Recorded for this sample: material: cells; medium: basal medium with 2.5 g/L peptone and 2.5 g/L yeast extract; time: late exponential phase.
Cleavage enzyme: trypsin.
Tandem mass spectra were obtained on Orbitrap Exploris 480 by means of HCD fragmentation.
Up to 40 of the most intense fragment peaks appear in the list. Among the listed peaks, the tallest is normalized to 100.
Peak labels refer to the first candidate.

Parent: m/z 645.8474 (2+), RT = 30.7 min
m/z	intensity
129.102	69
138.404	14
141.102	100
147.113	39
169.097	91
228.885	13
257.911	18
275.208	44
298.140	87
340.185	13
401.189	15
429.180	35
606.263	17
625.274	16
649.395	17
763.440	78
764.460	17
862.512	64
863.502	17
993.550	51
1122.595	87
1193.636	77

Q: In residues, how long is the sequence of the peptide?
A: Its length is 11 residues.

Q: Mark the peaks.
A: 147.113 is y1 +K, 275.208 is y2 +K, 649.395 is y5 +FNI, 763.440 is y6 +N, 862.512 is y7 +V, 993.550 is y8 +M, 1122.595 is y9 +E, 1193.636 is y10 +A, 169.097 is b2 +PA, 298.140 is b3 +E, 429.180 is b4 +M, 129.102 is y1-H2O, 625.274 is b6-NH3, 141.102 is a2

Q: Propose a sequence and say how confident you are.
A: PAEMVNFNIKK
Posterior probability: 99%

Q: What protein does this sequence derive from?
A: FAD-dependent oxidoreductase (CPZ25_007860, A0A4P9C973), residues 392 to 402.

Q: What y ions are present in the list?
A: y1, y2, y5, y6, y7, y8, y9 and y10.

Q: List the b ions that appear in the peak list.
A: b2, b3 and b4.

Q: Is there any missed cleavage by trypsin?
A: 1, C-terminal to K10.